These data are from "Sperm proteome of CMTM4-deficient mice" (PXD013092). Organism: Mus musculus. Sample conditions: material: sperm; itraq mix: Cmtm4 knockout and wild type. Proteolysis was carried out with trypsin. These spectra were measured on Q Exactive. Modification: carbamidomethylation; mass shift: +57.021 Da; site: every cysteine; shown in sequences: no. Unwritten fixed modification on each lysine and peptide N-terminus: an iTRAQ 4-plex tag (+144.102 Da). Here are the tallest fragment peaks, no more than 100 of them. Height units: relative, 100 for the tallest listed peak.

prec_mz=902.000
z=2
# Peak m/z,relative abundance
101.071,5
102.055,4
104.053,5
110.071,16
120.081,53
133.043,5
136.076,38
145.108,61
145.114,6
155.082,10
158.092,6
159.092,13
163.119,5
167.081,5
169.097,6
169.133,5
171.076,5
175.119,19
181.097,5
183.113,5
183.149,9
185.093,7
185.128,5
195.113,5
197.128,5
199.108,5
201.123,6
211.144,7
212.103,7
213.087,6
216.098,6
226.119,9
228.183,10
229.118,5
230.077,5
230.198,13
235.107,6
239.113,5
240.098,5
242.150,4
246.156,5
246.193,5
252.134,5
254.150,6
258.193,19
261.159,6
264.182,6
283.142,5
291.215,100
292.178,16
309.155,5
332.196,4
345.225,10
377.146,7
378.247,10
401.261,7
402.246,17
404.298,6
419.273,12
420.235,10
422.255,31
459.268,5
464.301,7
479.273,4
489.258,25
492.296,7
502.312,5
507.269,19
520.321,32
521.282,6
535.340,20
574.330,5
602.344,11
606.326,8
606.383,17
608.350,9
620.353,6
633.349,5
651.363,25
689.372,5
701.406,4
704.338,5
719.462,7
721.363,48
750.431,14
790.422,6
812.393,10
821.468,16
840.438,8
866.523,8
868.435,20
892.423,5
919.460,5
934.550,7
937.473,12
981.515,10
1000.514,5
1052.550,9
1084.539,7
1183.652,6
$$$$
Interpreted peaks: y1+ = 291.215; y2+ = 422.255; y3+ = 535.340; y4+ = 606.383; y5+ = 719.462; y6+ = 866.523; y9+ = 1183.652; b1+ = 292.178; b2+ = 420.235; b3+ = 507.269; b4+ = 620.353; b7+ = 937.473; b8+ = 1084.539; b3-H2O+ = 489.258; b4-H2O+ = 602.344; b5-H2O+ = 689.372; b6-H2O+ = 790.422; b7-H2O+ = 919.460; a1+ = 264.182; a3+ = 479.273; int. FLA = 332.196; imm Q = 101.071; imm E = 102.055; imm M = 104.053; imm F = 120.081; intact tag = 145.108
Possible peptides:
#1 FQSISTEFLALMK (99%)
Calculated mass: 1801.9892 Da; Matched intensity: 40%; Protein match: Cytoplasmic dynein 1 heavy chain 1 (Dync1h1, Q9JHU4); Residues the ladder does not order: S5-E7